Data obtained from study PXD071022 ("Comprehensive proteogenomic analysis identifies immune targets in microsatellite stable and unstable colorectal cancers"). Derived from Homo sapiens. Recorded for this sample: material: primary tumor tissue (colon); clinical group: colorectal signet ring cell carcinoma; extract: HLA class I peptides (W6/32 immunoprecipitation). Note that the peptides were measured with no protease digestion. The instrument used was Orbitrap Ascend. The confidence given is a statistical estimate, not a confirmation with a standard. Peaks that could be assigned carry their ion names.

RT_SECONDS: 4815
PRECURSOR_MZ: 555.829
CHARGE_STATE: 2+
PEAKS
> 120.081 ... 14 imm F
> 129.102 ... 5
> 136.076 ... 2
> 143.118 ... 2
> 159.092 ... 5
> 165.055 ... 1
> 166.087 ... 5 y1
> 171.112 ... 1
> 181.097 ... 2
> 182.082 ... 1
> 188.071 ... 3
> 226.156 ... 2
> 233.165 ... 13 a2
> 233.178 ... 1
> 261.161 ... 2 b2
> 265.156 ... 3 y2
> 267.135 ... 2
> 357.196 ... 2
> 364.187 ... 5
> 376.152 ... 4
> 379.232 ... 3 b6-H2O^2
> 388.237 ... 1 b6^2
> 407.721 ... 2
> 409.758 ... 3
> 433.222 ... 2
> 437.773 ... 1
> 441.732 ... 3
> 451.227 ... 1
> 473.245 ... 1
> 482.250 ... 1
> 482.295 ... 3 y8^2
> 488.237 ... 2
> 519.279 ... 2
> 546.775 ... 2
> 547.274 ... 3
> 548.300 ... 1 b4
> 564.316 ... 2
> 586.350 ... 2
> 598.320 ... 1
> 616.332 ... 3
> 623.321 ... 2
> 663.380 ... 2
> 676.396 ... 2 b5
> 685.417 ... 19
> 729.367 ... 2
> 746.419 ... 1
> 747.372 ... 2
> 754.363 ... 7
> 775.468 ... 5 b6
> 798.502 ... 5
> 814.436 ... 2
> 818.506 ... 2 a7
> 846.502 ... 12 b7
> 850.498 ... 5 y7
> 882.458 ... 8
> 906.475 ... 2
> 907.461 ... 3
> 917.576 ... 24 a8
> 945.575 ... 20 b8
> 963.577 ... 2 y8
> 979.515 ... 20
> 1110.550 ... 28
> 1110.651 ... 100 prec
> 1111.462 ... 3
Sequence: FLMRKVAVF (firm)
Modifications: none; Formula: C54H87N13O10S; Monoisotopic mass: 1109.6420 Da; Matched intensity: 55%; Protein: Collagen alpha-3(VI) chain (COL6A3, P12111); Position in protein: 2506-2514; Taxon: Homo sapiens; Precursor neutral mass: 1109.643 Da; Residues the ladder does not order: M3-R4
Further peaks fit a co-eluting peptide: MPKMKMPTF (2+), giving y2 267.14, b3 357.20, y3 364.19, b4 488.24, b5 616.33, y5 623.32, b6 747.37, y6 754.36, y7 882.46, y8 979.52